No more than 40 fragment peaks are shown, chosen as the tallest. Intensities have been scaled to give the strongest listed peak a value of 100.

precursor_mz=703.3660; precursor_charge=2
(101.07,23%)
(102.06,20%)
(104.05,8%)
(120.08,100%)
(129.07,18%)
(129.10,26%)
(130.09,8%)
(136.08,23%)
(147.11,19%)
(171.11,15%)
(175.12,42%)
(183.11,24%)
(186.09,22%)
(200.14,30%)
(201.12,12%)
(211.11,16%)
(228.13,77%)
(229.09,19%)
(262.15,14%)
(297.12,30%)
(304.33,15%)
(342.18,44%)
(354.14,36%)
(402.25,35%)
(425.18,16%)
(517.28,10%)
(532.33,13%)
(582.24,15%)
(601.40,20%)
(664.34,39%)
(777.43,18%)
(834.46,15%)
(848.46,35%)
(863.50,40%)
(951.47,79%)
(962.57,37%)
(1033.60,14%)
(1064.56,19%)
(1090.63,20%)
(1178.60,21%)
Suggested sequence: LNNLCAIFDINR (confidence 0.99)
Calculated mass: 1404.7184 Da
Precursor error: -0.7 ppm
Explained intensity: 54%
Backbone bonds with an ion: 9 of 11
Neutral mass: 1404.717 Da
Order taken from the database: L1-N2, I10-N11
Marked peaks: immonium F (120.08); y1 (175.12); a2 (200.14); b2-NH3 (211.11); b2 (228.13); internal-NN (229.09); b3 (342.18); y3 (402.25); y4 (517.28); y5 (664.34); y6 (777.43); y7 (848.46); y8 (951.47); y9 (1064.56); y10 (1178.60)

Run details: Digestion enzyme: trypsin. Data acquired on Q Exactive.